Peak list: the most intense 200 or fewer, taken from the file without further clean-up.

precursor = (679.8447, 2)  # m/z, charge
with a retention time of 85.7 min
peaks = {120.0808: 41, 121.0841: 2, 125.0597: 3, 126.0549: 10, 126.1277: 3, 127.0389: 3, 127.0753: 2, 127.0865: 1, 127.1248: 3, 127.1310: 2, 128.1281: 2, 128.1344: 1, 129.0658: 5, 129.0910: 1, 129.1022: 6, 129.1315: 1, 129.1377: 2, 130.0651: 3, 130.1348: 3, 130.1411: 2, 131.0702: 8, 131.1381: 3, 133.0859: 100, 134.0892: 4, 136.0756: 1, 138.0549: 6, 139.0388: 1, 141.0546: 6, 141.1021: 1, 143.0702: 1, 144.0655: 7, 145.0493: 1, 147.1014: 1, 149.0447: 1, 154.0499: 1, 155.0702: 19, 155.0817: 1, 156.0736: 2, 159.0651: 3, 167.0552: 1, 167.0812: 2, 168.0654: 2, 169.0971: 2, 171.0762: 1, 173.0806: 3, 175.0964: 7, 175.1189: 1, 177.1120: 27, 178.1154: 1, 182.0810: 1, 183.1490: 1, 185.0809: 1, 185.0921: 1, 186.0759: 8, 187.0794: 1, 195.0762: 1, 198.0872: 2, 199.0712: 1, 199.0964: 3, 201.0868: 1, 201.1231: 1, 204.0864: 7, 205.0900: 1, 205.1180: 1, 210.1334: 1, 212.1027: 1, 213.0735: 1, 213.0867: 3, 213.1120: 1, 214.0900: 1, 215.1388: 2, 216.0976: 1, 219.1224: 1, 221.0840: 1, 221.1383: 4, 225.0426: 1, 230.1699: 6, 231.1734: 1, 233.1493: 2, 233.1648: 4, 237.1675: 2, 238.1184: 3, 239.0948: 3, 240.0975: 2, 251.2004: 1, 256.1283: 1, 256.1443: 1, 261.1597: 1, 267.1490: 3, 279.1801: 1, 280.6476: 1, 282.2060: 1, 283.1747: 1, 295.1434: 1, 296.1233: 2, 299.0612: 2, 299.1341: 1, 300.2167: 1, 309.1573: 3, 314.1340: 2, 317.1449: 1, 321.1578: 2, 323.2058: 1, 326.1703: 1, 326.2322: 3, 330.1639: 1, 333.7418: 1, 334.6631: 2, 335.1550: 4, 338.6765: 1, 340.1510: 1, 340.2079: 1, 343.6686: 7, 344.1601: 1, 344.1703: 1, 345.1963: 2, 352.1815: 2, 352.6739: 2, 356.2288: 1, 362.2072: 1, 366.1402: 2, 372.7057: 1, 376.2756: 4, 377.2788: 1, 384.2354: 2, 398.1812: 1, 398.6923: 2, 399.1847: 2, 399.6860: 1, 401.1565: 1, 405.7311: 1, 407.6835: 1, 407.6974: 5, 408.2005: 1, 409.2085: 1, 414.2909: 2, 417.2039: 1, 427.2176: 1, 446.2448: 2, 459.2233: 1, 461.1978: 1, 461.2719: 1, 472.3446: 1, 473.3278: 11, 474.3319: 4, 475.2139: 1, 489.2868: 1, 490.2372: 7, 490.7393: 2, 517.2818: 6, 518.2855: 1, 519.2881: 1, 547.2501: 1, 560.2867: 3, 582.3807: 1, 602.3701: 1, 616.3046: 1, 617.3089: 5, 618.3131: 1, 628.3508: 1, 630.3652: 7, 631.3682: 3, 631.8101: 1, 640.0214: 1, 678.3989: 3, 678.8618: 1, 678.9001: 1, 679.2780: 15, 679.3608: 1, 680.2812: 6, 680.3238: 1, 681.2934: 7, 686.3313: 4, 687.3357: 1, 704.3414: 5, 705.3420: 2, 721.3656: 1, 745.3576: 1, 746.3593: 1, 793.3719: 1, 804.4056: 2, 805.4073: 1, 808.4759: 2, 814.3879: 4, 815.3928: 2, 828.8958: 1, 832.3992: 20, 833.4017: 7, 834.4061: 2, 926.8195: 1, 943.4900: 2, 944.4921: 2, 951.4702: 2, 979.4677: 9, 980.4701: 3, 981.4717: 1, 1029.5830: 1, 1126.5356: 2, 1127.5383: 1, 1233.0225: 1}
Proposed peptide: [TMT6plex]-DTNGSQFFIT
Match confidence: near certain
Modified residues: a TMT 6/10/11-plex tag on the N-terminus
Calculated monoisotopic mass: 1357.6717 Da
Intensity explained: 25%
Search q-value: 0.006
Specificity: one end was not made by the enzyme
Annotation: [(120.0808, "Imm-F"), (121.0841, "Imm-F iso1"), (126.1277, "reporter ion"), (127.1248, "reporter ion"), (127.1310, "reporter ion"), (128.1281, "reporter ion"), (128.1344, "reporter ion"), (129.1315, "reporter ion"), (129.1377, "reporter ion"), (130.1348, "reporter ion"), (130.1411, "reporter ion"), (131.1381, "reporter ion"), (215.1388, "y2-H2O"), (230.1699, "intact tag"), (231.1734, "intact tag iso1"), (233.1493, "y2"), (345.1963, "b1"), (362.2072, "y3-H2O"), (446.2448, "b2"), (560.2867, "b3"), (617.3089, "b4"), (618.3131, "b4 iso1"), (686.3313, "b5-H2O"), (687.3357, "b5-H2O iso1"), (704.3414, "b5"), (705.3420, "b5 iso1"), (804.4056, "a6"), (805.4073, "a6 iso1"), (814.3879, "b6-H2O"), (815.3928, "b6-H2O iso1"), (832.3992, "b6"), (833.4017, "b6 iso1"), (834.4061, "b6 iso2"), (951.4702, "a7"), (979.4677, "b7"), (980.4701, "b7 iso1"), (981.4717, "b7 iso2"), (1126.5356, "b8"), (1127.5383, "b8 iso1")]

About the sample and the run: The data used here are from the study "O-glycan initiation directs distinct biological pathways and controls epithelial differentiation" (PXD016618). Origin (species): Homo sapiens. Experimental condition: run type: fraction series; strain: HaCaT; material: keratinocyte cell line; extract: Jacalin lectin enriched desialylated O-glycopeptides; method: TMT10plex, Orbitrap Fusion, HCD/ETD; mixed conditions: wild type, GALNT1 knockout, GALNT2 knockout, GALNT3 knockout (three clones each); fraction: high pH fraction 4. Digestion: trypsin.